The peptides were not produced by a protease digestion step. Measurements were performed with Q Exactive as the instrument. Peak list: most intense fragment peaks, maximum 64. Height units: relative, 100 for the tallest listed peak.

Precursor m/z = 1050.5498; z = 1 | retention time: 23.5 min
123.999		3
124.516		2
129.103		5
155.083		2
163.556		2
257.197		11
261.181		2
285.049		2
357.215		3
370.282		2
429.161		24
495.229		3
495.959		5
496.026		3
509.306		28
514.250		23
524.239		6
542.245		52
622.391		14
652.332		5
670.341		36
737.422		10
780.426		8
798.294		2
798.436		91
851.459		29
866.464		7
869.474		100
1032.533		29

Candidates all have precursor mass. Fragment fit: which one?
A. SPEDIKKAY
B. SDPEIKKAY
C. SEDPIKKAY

A
Matched b and y ions stand at 9 for A, 7 for B and 7 for C.

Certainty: 0.99
Fragment assignments:
ion	m/z
y4	509.306
y5	622.391
y6	737.422
y7	866.464
b4	429.161
b5	542.245
b6	670.341
b7	798.436
b8	869.474
b5-H2O	524.239
b6-H2O	652.332
b7-H2O	780.426
b8-H2O	851.459
a5	514.250
prec-H2O	1032.533
int KK	257.197
int DIK	357.215
int IKK	370.282